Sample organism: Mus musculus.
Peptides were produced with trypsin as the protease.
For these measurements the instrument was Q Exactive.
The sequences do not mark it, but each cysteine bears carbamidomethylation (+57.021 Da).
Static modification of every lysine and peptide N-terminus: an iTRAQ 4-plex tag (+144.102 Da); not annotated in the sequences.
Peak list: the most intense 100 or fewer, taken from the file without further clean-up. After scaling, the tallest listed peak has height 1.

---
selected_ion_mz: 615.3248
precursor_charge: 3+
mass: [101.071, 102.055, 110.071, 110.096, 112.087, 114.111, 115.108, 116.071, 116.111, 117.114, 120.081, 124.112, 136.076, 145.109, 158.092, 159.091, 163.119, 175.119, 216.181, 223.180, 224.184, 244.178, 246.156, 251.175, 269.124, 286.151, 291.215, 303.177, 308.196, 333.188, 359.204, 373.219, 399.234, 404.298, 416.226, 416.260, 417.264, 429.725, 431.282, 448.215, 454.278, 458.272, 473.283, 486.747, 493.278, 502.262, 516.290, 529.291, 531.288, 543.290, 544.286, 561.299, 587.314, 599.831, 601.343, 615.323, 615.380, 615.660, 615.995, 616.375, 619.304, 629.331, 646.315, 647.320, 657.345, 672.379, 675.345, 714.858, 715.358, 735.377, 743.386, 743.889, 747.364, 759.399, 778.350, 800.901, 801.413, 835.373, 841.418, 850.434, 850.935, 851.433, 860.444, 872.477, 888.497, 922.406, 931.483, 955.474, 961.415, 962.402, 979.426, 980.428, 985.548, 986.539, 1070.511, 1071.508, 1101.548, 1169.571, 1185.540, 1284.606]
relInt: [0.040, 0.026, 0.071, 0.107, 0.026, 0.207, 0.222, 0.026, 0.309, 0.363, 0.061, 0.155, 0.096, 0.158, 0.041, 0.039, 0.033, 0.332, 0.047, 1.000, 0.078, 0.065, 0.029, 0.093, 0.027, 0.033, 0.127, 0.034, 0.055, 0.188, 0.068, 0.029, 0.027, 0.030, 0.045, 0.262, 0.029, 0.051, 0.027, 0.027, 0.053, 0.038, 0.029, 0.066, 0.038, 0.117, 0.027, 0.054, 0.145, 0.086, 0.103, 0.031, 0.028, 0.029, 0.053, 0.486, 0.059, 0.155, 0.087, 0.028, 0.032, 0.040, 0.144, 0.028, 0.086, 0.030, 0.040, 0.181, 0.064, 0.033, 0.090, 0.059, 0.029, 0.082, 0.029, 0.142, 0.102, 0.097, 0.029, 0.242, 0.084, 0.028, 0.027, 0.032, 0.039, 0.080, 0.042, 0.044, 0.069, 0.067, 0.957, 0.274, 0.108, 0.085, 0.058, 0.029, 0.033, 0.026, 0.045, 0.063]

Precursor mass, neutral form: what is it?
By the relation M = (m/z − 1.00728) × 3, M is 1842.953 Da.

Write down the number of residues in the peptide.
The peptide is 14 residues long.

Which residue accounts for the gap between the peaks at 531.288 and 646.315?
Gap 115.027: aspartate (D), residue mass 115.027.

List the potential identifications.
VDVERDNLIDDLQR (prob. 99%)

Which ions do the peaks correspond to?
101.071 immonium Q, 102.055 immonium E, 112.087 immonium R-NH3, 114.111 reporter ion, 115.108 reporter ion, 116.111 reporter ion, 117.114 reporter ion, 145.109 whole tag, 158.092 y1-NH3, 175.119 y1, 216.181 a1, 244.178 b1, 286.151 y2-NH3, 303.177 y2, 359.204 b2, 399.234 y3-NH3, 416.260 y3, 417.264 y3 M+1, 429.725 b6²⁺, 458.272 b3, 486.747 b7²⁺, 531.288 y4, 543.290 b8²⁺, 587.314 b4, 599.831 b9²⁺, 615.323 p³⁺, 615.660 p³⁺ M+1, 615.995 p³⁺ M+2, 629.331 y10²⁺, 646.315 y5, 647.320 y5 M+1, 657.345 b10²⁺, 714.858 b11²⁺, 715.358 b11²⁺ M+1, 743.386 y12²⁺, 743.889 y12²⁺ M+1, 759.399 y6, 800.901 y13²⁺, 841.418 b6-NH3, 872.477 y7, 1101.548 y9

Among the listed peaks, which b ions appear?
b1, b2, b3, b4, b6, b7, b8, b9, b10 and b11.

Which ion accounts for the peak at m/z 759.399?
The annotation at m/z 759.399 is y6, which stands for the last 6 residues (IDDLQR), charge 1+.